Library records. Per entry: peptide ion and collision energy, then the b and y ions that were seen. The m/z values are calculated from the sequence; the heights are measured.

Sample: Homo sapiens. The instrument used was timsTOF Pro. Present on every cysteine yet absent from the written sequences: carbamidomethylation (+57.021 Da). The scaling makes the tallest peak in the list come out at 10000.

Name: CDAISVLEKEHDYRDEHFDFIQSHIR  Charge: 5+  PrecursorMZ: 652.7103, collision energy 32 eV
276.065   6709 b_2 / 288.203   3677 y_2 / 320.680   5420 y_5++
347.102   3999 b_3 / 425.262   710 y_3 / 450.756   3032 y_7++
460.186   3096 b_4 / 508.758   5356 b_9++ / 512.294   4194 y_4
547.218   1807 b_5 / 573.279   3806 b_10++ / 581.804   2581 y_9++
640.353   10000 y_5 / 646.286   3677 b_6 / 650.333   1936 y_10++
699.322   4517 b_12++ / 714.855   1936 y_11++ / 753.437   1355 y_6
759.371   645 b_7 / 772.368   645 y_12++ / 900.505   3613 y_7
931.950   710 y_14++ / 980.939   645 b_16++ / 1015.532   2064 y_8
1049.468   1677 b_17++ / 1122.515   1807 y_17++ / 1123.003   3999 b_18++
1180.516   3354 b_19++ / 1186.562   1677 y_18++ / 1251.083   2388 y_19++

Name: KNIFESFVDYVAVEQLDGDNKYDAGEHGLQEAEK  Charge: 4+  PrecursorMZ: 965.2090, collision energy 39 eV
356.229   1205 b_3 / 503.298   1445 b_4 / 584.783   4458 y_11++
604.294   3013 y_5 / 622.303   6865 b_10++ / 632.340   7471 b_5
642.297   6626 y_12++ / 671.838   5181 b_11++ / 707.356   10000 b_12++
719.372   3132 b_6 / 756.890   2891 b_13++ / 774.399   5781 y_7
866.441   1205 b_7 / 911.458   1205 y_8 / 930.922   3494 y_17++
965.509   7227 b_8 / 988.435   4819 y_18++ / 1044.977   5059 y_19++
1080.536   2651 b_9 / 1109.006   2410 y_20++ / 1168.559   4700 y_11
1243.599   5303 b_10 / 1308.115   4458 y_24++

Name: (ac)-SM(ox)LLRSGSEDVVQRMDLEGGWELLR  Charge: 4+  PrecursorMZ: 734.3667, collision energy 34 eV
288.203   10000 y_2 / 402.208   4167 b_7++ / 594.306   2084 y_10++
730.856   6113 b_13++ / 958.488   2291 y_16++ / 959.495   833 y_8
1066.526   5347 y_18++ / 1081.514   695 b_19++ / 1187.605   1528 y_10
1216.603   3818 y_21++ / 1273.145   7085 y_22++ / 1474.747   3057 y_12

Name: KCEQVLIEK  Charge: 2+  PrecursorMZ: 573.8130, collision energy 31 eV
276.155   6821 y_2 / 389.239   2705 y_3 / 418.175   6001 b_3
502.324   10000 y_4 / 601.392   7061 y_5 / 645.302   10000 b_5
729.451   7061 y_6 / 758.387   5059 b_6 / 858.493   3059 y_7
871.471   4353 b_7 / 1018.524   1412 y_8

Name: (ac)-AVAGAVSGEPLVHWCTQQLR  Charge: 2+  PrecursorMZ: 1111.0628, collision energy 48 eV
284.160   8281 b_3 / 341.182   8594 b_4 / 412.219   10000 b_5
416.262   6875 y_3 / 511.287   6562 b_6 / 598.320   5938 b_7
645.368   5156 y_5 / 655.341   3750 b_8 / 784.384   7344 b_9
805.398   6250 y_6 / 991.478   1562 y_7 / 994.520   3750 b_11
1093.589   9688 b_12 / 1128.537   9062 y_8 / 1227.605   8125 y_9
1230.648   1719 b_13 / 1340.689   1719 y_10 / 1437.742   7969 y_11

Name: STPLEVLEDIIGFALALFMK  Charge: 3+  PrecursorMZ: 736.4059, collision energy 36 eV
278.153   4434 y_2 / 397.236   5000 y_7++ / 399.224   10000 b_4
425.222   3113 y_3 / 470.770   1038 y_8++ / 499.281   4434 y_9++
528.266   8867 b_5 / 538.306   7075 y_4 / 609.343   7075 y_5
627.335   4622 b_6 / 722.427   944 y_6 / 740.419   4058 b_7
793.464   3867 y_7 / 869.461   5942 b_8 / 940.532   1038 y_8
984.488   2452 b_9 / 997.554   4529 y_9 / 1097.573   2170 b_10
1110.638   4812 y_10 / 1210.656   944 b_11 / 1338.749   1038 y_12

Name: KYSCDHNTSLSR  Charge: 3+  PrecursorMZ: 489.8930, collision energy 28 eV
292.166   2954 b_2 / 375.235   909 y_3 / 407.712   7197 y_7++
462.267   10000 y_4 / 465.225   3560 y_8++ / 539.228   909 b_4
545.241   5151 y_9++ / 547.222   3940 b_9++ / 563.315   6895 y_5
588.757   5757 y_10++ / 647.280   7500 b_11++ / 654.255   4319 b_5
670.288   7881 y_11++ / 677.358   3333 y_6 / 791.314   2651 b_6
814.417   3865 y_7 / 929.444   4395 y_8 / 1089.474   3940 y_9
1176.506   4622 y_10

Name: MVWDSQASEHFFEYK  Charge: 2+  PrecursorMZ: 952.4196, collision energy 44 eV
310.176   4810 y_2 / 417.195   5269 b_3 / 439.219   2137 y_3
532.222   10000 b_4 / 586.287   4351 y_4 / 619.254   3206 b_5
733.356   3740 y_5 / 747.313   6260 b_6 / 818.350   3511 b_7
870.414   1908 y_6 / 905.382   2061 b_8 / 999.457   1832 y_7
1086.489   6870 y_8 / 1157.526   1908 y_9 / 1171.484   3281 b_10
1318.552   840 b_11 / 1372.617   2749 y_11 / 1465.620   3054 b_12
1487.644   3511 y_12 / 1594.663   764 b_13

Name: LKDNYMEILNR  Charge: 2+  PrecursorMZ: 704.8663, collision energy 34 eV
289.162   7500 y_2 / 471.256   3020 b_4 / 515.330   1146 y_4
634.320   3750 b_5 / 644.373   10000 y_5 / 775.413   4895 y_6
1052.519   2188 y_8 / 1167.546   3855 y_9

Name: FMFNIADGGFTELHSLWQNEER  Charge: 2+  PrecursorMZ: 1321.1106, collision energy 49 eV
426.185   7832 b_3 / 433.204   10000 y_3 / 540.228   2891 b_4
653.312   3252 b_5 / 675.306   5903 y_5 / 724.349   4216 b_6
839.376   5903 b_7 / 861.385   6865 y_6 / 1061.501   1326 y_8
1443.661   3013 b_13

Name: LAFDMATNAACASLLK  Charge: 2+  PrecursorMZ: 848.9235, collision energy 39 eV
332.197   4336 b_3 / 373.281   885 y_3 / 447.224   10000 b_4
460.313   5840 y_4 / 531.350   5220 y_5 / 578.264   6108 b_5
649.301   5928 b_6 / 691.381   5576 y_6 / 750.349   2124 b_7
762.418   7344 y_7 / 833.455   3098 y_8 / 864.392   3982 b_8
935.429   885 b_9 / 947.498   3716 y_9 / 1006.466   4778 b_10
1048.546   4956 y_10 / 1119.583   3894 y_11 / 1237.534   885 b_12
1250.623   974 y_12 / 1365.650   1062 y_13